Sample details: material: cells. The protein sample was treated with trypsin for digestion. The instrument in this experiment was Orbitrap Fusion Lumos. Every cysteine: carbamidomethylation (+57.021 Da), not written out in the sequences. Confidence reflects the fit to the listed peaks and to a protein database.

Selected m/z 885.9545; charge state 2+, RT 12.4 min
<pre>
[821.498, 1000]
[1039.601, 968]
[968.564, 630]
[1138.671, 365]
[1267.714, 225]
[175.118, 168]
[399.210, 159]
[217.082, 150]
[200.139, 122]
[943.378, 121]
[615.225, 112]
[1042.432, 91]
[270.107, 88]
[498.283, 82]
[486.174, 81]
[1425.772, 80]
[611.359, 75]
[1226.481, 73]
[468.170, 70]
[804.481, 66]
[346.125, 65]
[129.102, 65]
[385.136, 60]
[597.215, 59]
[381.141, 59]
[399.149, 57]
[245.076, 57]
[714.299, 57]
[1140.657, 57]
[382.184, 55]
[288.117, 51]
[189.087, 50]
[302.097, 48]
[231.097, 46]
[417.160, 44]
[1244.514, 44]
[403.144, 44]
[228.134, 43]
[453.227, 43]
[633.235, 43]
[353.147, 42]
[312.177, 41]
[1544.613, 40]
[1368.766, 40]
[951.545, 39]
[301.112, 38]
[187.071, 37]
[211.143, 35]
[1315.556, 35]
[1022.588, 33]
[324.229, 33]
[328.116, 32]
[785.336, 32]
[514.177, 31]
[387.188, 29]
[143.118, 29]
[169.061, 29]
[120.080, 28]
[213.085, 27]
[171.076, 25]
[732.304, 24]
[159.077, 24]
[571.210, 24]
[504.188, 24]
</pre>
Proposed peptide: TDEGTEVAFPLLVSHR [high, 99%]
Modifications: none
Monoisotopic mass: 1769.8948 Da
Bonds covered: 12 of 15
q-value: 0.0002
Observed mass: 1769.894 Da
Order not fixed by the main ion series: T1-D2, P10-L11, L12-V13
Fragment assignments:
<pre>
[821.498, 1000] y7
[1039.601, 968] y9
[968.564, 630] y8
[1138.671, 365] y10
[1267.714, 225] y11
[175.118, 168] y1
[399.210, 159] y3
[217.082, 150] b2
[200.139, 122] unassigned
[943.378, 121] unassigned
[615.225, 112] b6-H2O
[1042.432, 91] unassigned
[270.107, 88] internal EGT-H2O
[498.283, 82] unassigned
[486.174, 81] unassigned
[1425.772, 80] y13
[611.359, 75] y5
[1226.481, 73] unassigned
[468.170, 70] unassigned
[804.481, 66] unassigned
[346.125, 65] b3
[129.102, 65] unassigned
[385.136, 60] b4-H2O
[597.215, 59] unassigned
[381.141, 59] unassigned
[399.149, 57] unassigned
[245.076, 57] internal DE
[714.299, 57] b7-H2O
[1140.657, 57] unassigned
[382.184, 55] y3-NH3
[288.117, 51] internal EGT
[189.087, 50] a2
[302.097, 48] internal DEG
[231.097, 46] internal TE
[417.160, 44] internal EGTE
[1244.514, 44] unassigned
[403.144, 44] b4
[228.134, 43] unassigned
[453.227, 43] unassigned
[633.235, 43] b6
[353.147, 42] unassigned
[312.177, 41] y2
[1544.613, 40] unassigned
[1368.766, 40] y12
[951.545, 39] y8-NH3
[301.112, 38] unassigned
[187.071, 37] internal EG
[211.143, 35] internal PL
[1315.556, 35] unassigned
[1022.588, 33] unassigned
[324.229, 33] internal PLL
[328.116, 32] b3-H2O
[785.336, 32] b8-H2O
[514.177, 31] unassigned
[387.188, 29] internal GTEV
[143.118, 29] unassigned
[169.061, 29] internal EG-H2O
[120.080, 28] immonium F
[213.085, 27] internal TE-H2O
[171.076, 25] unassigned
[732.304, 24] b7
[159.077, 24] internal GT
[571.210, 24] unassigned
[504.188, 24] b5
</pre>